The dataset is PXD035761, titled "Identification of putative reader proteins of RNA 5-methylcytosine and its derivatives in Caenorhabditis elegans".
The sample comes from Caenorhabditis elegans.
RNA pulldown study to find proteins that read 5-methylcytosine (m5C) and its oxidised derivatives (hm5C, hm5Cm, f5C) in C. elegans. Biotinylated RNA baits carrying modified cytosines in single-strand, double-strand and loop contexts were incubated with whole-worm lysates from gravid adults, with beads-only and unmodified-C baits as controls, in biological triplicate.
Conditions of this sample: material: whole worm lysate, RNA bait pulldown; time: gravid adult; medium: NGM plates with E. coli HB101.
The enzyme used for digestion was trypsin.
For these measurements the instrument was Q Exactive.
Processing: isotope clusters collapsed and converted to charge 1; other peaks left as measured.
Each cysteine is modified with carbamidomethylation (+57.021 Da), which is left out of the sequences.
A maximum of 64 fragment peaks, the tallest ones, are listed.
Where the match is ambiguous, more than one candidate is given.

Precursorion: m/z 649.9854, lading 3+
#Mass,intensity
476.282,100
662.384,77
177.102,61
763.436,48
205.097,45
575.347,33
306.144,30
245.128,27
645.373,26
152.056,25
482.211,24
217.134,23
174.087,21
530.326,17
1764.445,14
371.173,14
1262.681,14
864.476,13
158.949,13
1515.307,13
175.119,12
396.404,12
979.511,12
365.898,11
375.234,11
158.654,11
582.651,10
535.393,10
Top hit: GFTPFGSGAFDTTSVTSIR (high, 99%)
Molecular formula: C87H130N22O29 | Monoisotopic mass: 1946.9374 Da | Precursor mass error: -1.6 ppm | Share of listed intensity explained: 68% | Protein: Lysozyme-like protein 1 (lys-1, O62415) | Species: Caenorhabditis elegans | Measured neutral mass: 1946.934 Da | Residues the ladder does not order: G1-F2, P4-F10, S17-I18
Assignments: 175.119 -> y1; 177.102 -> a2; 205.097 -> b2; 217.134 -> int(PF-CO); 245.128 -> int(PF); 306.144 -> b3; 375.234 -> y3; 476.282 -> y4; 575.347 -> y5; 662.384 -> y6; 763.436 -> y7; 864.476 -> y8; 979.511 -> y9